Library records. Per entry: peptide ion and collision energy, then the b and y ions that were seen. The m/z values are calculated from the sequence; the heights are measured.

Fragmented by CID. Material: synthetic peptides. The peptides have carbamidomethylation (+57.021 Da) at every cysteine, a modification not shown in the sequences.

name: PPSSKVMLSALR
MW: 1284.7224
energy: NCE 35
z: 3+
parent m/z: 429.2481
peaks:
144.605; 1% <y2^2>
175.119; 3% <y1>
180.124; 1% <y3^2>
195.113; 1% <b2>
249.140; 1% <b5^2>
280.182; 1% <y5^2>
282.145; 1% <b3>
288.203; 3% <y2>
298.674; 6% <b6^2>
345.702; 3% <y6^2>
359.240; 8% <y3>
364.194; 7% <b7^2>
369.177; 2% <b4>
395.236; 2% <y7^2>
420.736; 11% <b8^2>
446.272; 49% <y4>
459.284; 1% <y8^2>
464.252; 1% <b9^2>
497.272; 17% <b5>
499.771; 3% <b10^2>
502.800; 3% <y9^2>
546.316; 17% <y10^2>
556.313; 2% <b11^2>
559.356; 37% <y5>
594.842; 100% <y11^2>
596.340; 19% <b6>
690.397; 16% <y6>
727.381; 2% <b7>
789.465; 3% <y7>
840.465; 1% <b8>
917.560; 1% <y8>
927.497; 1% <b9>
998.534; 1% <b10>
1004.592; 1% <y9>
1091.624; 1% <y10>

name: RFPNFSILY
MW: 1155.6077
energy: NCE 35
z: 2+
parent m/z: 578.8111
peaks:
182.081; 5% <y1>
295.165; 18% <y2>
304.177; 1% <b2>
331.674; 1% <b5^2>
375.190; 1% <b6^2>
401.230; 1% <b3>
408.249; 1% <y3>
431.732; 14% <b7^2>
488.274; 100% <b8^2>
495.281; 2% <y4>
515.273; 1% <b4>
642.350; 1% <y5>
662.341; 2% <b5>
749.373; 3% <b6>
756.393; 1% <y6>
853.445; 1% <y7>
862.457; 43% <b7>
975.541; 17% <b8>

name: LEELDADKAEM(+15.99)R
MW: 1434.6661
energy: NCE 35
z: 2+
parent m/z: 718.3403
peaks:
243.134; 22% <b2>
322.154; 28% <y2>
372.177; 32% <b3>
383.182; 2% <y6^2>
418.700; 6% <y7^2>
451.197; 12% <y3>
457.727; 5% <b8^2>
476.214; 8% <y8^2>
485.261; 9% <b4>
493.245; 1% <b9^2>
522.234; 30% <y4>
532.756; 40% <y9^2>
597.277; 100% <y10^2>
600.288; 19% <b5>
631.284; 1% <b11^2>
650.329; 67% <y5>
661.798; 23% <y11^2>
671.325; 8% <b6>
765.356; 31% <y6>
786.352; 30% <b7>
836.393; 60% <y7>
914.447; 6% <b8>
951.420; 62% <y8>
985.484; 12% <b9>
1064.504; 20% <y9>
1114.526; 51% <b10>
1193.547; 15% <y10>
1261.562; 4% <b11>
1322.589; 1% <y11>